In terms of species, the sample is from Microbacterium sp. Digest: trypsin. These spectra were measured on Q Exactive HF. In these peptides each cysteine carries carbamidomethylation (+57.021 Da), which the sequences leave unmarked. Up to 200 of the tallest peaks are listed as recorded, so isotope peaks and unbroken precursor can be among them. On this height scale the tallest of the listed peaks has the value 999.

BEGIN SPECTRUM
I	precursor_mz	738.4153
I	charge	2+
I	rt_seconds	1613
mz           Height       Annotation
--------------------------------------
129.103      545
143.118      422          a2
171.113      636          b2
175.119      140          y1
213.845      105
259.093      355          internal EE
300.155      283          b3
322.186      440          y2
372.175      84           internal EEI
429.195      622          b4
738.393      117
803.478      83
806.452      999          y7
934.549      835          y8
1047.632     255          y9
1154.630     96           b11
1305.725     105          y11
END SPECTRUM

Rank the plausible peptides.
AVEEIKGGKIEFR [high]

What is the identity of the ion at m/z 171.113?
The m/z 171.113 peak is b2, meaning the first 2 residues (AV), charge 1+.

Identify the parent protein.
Large ribosomal subunit protein uL1 (rplA, A0A147F328, Microbacterium testaceum), residues 152 to 164; it is shared, with other genes numbering 1.

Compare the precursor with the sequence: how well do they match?
Since the calculated m/z is 738.4145, the error works out to +1.1 ppm.

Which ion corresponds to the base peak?
The peak at m/z 806.452 comes from y7, that is, the last 7 residues (GGKIEFR), charge 1+.